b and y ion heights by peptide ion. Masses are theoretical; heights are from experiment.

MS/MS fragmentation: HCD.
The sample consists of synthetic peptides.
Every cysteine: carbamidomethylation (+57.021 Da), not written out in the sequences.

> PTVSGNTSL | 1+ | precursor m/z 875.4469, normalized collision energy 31
199.108	999 = b2
298.176	563 = b3
385.208	858 = b4
556.273	743 = b6
578.278	577 = y6
657.320	474 = b7
677.346	474 = y7
744.352	307 = b8

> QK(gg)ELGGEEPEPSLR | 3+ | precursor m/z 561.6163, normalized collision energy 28
175.119	30 = y1
236.648	70 = y4^2
349.695	699 = y6^2
371.204	30 = b2
375.235	20 = y3
414.217	10 = y7^2
428.712	80 = b7^2
472.288	629 = y4
493.233	60 = b8^2
500.246	20 = b3
541.759	10 = b9^2
601.330	90 = y5
613.330	30 = b4
670.352	20 = b5
698.383	999 = y6
727.373	50 = b6
827.426	80 = y7
856.416	170 = b7
985.458	190 = b8

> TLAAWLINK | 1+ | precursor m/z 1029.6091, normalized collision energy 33
147.113	100 = y1
215.139	240 = b2
261.156	619 = y2
286.176	679 = b3
357.213	989 = b4
374.240	490 = y3
487.324	709 = y4
543.293	879 = b5
656.377	999 = b6
673.403	400 = y5
744.440	250 = y6
769.461	180 = b7
815.477	170 = y7
883.504	40 = b8

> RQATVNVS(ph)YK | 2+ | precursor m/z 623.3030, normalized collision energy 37
147.113	380 = y1
285.167	50 = b2
310.176	140 = y2
335.685	40 = b6^2
356.204	80 = b3
385.219	40 = b7^2
457.252	260 = b4
556.320	529 = b5
670.363	999 = b6
769.432	250 = b7

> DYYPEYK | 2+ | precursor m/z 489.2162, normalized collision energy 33
147.113	80 = y1
279.098	260 = b2
310.176	639 = y2
439.219	120 = y3
536.271	999 = y4
699.335	639 = y5

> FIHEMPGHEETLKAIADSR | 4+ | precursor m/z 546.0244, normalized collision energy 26
261.160	53 = b2
262.151	579 = y2
281.153	53 = y5^2
377.178	105 = y3
398.219	105 = b3
448.215	368 = y4
457.241	53 = y12^3
475.221	53 = b8^2
508.599	105 = y14^3
527.261	105 = b4
539.742	53 = b9^2
540.933	105 = b14^3
561.299	158 = y5
578.628	105 = b15^3
595.293	158 = y16^3
616.828	158 = y11^2
632.336	210 = y6
640.649	315 = b17^3
640.979	999 = y17^3
654.788	53 = b11^2
658.302	53 = b5
711.330	105 = b12^2
762.394	105 = y14^2
775.377	105 = b13^2

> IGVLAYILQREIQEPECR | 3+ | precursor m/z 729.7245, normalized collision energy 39
171.113	539 = b2
175.119	330 = y1
270.181	849 = b3
335.150	749 = y2
454.302	20 = b5
464.192	30 = y3
561.245	999 = y4
608.791	80 = y9^2
617.366	30 = b6
672.820	140 = y10^2
690.288	160 = y5
729.362	330 = y11^2
785.904	380 = y12^2
818.346	220 = y6
867.436	709 = y13^2
902.954	969 = y14^2
931.430	160 = y7
959.496	619 = y15^2
1009.030	90 = y16^2
1037.541	430 = y17^2
1060.473	170 = y8

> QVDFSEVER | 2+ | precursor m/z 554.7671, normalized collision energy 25
175.119	80 = y1
228.134	190 = b2
304.162	140 = y2
343.161	40 = b3
383.690	90 = y6^2
403.230	230 = y3
441.204	50 = y7^2
490.230	10 = b4
532.273	300 = y4
619.305	999 = y5
766.373	270 = y6
881.400	879 = y7
980.468	60 = y8

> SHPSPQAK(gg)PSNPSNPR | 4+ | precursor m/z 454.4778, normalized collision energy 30
136.589	20 = y2^2
175.119	110 = y1
225.098	779 = b2
253.622	40 = b5^2
272.172	310 = y2
285.653	649 = y5^2
317.651	110 = b6^2
322.151	30 = b3
342.675	10 = y6^2
353.169	30 = b7^2
386.215	549 = y3
409.183	500 = b4
434.717	190 = y8^2
437.225	20 = y11^3
473.247	509 = y4
474.238	170 = b8^2
506.236	80 = b5
522.765	20 = b9^2
555.786	90 = y9^2
566.281	40 = b10^2
570.299	999 = y5
591.305	10 = y10^2
623.302	100 = b11^2
634.294	190 = b6
684.342	80 = y6
705.331	200 = b7
771.374	80 = y7
772.366	30 = b14^2
868.427	370 = y8
947.469	90 = b8

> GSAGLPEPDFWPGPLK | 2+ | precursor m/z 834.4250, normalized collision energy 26
216.098	30 = b3
273.119	160 = b4
386.203	260 = b5
414.271	10 = y4
483.256	10 = b6
511.324	230 = y5
528.779	80 = y9^2
612.299	40 = b7
641.827	390 = y11^2
697.403	30 = y6
698.369	50 = y12^2
844.472	50 = y7
1056.551	370 = y9
1157.526	20 = b11
1185.594	40 = y10
1282.647	999 = y11
1395.731	10 = y12

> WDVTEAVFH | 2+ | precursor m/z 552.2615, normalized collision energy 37
156.077	999 = y1
302.114	200 = b2
303.145	559 = y2
402.214	100 = y3
473.251	100 = y4
602.293	50 = y5
703.341	100 = y6
802.409	40 = y7
917.436	50 = y8

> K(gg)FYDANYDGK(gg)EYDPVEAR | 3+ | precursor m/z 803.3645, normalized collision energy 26
175.119	60 = y1
246.156	160 = y2
286.164	60 = y5^2
375.199	90 = y3
390.214	200 = b2
474.267	20 = y4
553.277	160 = b3
571.320	999 = y5
610.799	100 = y9^2
639.310	230 = y10^2
668.304	110 = b4
686.347	380 = y6
696.823	80 = y11^2
715.820	140 = b10^2
739.341	120 = b5
778.355	110 = y12^2
780.342	160 = b11^2
835.376	80 = y13^2
849.410	559 = y7
853.384	160 = b6
861.873	80 = b12^2
870.895	110 = y14^2
919.387	190 = b13^2
928.408	130 = y15^2
978.453	549 = y8
1009.940	340 = y16^2
1016.447	110 = b7
1017.447	70 = b15^2
1081.969	30 = b16^2
1083.474	70 = y17^2
1131.474	140 = b8
1188.496	80 = b9
1220.591	30 = y9
1277.612	80 = y10
1392.639	60 = y11
1555.702	10 = y12

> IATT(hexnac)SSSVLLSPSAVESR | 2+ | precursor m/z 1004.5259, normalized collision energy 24
262.151	50 = y2
286.176	20 = b3
391.194	70 = y3
490.262	50 = y4
561.299	20 = y5
648.331	50 = y6
745.384	729 = y7
832.416	999 = y8
945.500	430 = y9
1058.584	609 = y10
1063.552	10 = b9
1157.652	130 = y11
1244.684	130 = y12
1331.717	80 = y13
1418.749	40 = y14